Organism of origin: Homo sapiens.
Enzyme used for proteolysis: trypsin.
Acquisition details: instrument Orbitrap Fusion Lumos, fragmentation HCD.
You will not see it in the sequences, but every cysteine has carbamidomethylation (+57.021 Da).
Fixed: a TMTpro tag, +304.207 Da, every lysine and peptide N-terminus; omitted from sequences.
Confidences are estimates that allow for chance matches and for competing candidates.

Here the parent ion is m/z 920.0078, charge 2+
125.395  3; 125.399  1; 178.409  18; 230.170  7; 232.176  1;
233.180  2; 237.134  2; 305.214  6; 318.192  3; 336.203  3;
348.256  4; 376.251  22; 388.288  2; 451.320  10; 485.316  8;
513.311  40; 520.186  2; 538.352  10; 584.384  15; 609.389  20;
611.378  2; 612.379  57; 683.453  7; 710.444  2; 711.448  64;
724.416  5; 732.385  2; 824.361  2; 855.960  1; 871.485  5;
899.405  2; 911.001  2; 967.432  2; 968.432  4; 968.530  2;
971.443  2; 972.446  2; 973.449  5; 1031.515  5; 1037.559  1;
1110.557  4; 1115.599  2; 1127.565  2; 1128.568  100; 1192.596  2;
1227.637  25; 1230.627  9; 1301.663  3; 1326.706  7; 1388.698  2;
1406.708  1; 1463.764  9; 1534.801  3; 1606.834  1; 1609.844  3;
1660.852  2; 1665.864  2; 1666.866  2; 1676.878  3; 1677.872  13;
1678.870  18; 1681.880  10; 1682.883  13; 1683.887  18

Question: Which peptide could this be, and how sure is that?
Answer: AHVVPCFDASK (very strong)

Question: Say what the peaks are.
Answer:
HV internal 237.134
intact tag 305.214
HVV internal 336.203
a1 348.256
b1 376.251
y1 451.320
a2 485.316
b2 513.311
PCFD internal 520.186
y2 538.352
a3 584.384
y3 609.389
b3 612.379
a4 683.453
b4 711.448
y4 724.416
y10^2 732.385
y5 871.485
precursor-18^2 911.001
b6 968.530
y6 1031.515
y7-18 1110.557
b7 1115.599
y7 1128.568
y8 1227.637
b8 1230.627
b9 1301.663
y9 1326.706
b10 1388.698
y10 1463.764

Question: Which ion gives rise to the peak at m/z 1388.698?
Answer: The ion b10 accounts for m/z 1388.698: the first 10 residues (AHVVPCFDAS), charge 1+.

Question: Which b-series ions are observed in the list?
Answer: b1, b2, b3, b4, b6, b7, b8, b9 and b10.

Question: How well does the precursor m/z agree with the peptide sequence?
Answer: The deviation from the calculated m/z of 920.0076 is +0.3 ppm.

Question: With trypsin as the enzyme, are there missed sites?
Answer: Missed cleavages: none.